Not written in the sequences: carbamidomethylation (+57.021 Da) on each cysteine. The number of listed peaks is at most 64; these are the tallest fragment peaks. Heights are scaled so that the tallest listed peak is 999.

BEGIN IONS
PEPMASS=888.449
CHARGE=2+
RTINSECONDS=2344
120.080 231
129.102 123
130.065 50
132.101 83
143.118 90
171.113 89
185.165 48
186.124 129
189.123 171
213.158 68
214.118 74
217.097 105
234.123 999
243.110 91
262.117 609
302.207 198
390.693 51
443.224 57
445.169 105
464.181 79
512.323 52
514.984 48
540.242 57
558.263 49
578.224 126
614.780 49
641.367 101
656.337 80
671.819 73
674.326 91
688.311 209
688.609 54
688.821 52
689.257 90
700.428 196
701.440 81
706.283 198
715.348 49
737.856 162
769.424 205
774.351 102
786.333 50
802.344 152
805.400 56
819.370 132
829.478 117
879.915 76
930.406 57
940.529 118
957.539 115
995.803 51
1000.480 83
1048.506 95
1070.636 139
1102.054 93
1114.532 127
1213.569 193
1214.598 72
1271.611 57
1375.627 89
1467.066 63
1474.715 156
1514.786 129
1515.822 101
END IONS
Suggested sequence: NFSDNQLQEGKNVIGL (very strong)
Modified residues: none | Elemental formula: C76H122N22O27 | Share of listed intensity explained: 65% | Bond coverage: 11 of 15 | Protein's organism: Homo sapiens | Measured neutral mass: 1774.883 Da | Residues whose order the peaks leave open: N1-F2, S3-D4, G10-N12
Ion assignments: a2 at 234.123 | b2 at 262.117 | Imm-F at 120.080 | b12^2 at 688.311 | b6 at 706.283 | y3 at 302.207 | y7 at 700.428 | y2 at 189.123 | b13^2 at 737.856 | b13 at 1474.715 | b7-NH3 at 802.344 | y10 at 1070.636 | b7 at 819.370 | int GK at 186.124 | y14 at 1514.786 | b5 at 578.224 | y8 at 829.478 | y9 at 957.539 | int SDNQ at 445.169 | int NQ at 243.110 | b6-NH3 at 689.257 | y2-H2O at 171.113 | b12 at 1375.627 | y1 at 132.101 | b4 at 464.181 | int NV at 214.118 | int VI at 213.158 | b8-NH3 at 930.406 | int QEGK at 443.224 | int VI-CO at 185.165

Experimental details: The biological source of the sample is Homo sapiens. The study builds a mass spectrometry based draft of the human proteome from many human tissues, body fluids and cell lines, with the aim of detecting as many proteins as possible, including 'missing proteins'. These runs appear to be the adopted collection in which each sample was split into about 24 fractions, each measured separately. The technique used to fragment the peptides was HCD.